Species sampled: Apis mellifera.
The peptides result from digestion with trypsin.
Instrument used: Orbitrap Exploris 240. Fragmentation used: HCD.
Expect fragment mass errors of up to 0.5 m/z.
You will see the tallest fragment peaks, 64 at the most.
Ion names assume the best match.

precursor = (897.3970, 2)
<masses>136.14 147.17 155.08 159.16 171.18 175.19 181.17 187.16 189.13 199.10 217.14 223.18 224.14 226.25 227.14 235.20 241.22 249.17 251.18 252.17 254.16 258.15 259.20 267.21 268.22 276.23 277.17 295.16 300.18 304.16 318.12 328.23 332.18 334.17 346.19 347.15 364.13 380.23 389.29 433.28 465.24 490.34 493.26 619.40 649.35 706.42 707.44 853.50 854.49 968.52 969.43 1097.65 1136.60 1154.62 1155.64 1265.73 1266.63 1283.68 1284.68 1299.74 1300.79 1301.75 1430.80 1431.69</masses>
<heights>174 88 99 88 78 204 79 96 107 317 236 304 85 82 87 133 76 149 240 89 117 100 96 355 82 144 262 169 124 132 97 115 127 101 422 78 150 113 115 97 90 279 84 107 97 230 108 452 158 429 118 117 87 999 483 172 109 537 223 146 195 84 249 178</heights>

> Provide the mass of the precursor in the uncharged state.
Taking the proton mass 1.00728 off the m/z and then multiplying by 2 gives 1792.779 Da.

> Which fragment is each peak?
y1 175.19 | y2 276.23 | y3 389.29 | y4 490.34 | y5 619.40 | y6 706.42 | y7 853.50 | y8 968.52 | y9 1097.65 | y10 1154.62 | y11 1283.68 | y12 1430.80 | b2 217.14 | b3 364.13 | y2-H2O 258.15 | y10-H2O 1136.60 | b2-H2O 199.10 | b3-H2O 346.19 | b4-H2O 493.26 | a2 189.13 | y6 iso1 707.44 | y7 iso1 854.49 | y8 iso1 969.43 | y10 iso1 1155.64 | y11 iso1 1284.68 | y12 iso1 1431.69

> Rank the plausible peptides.
ESFFEGEDFSETLTR (99%)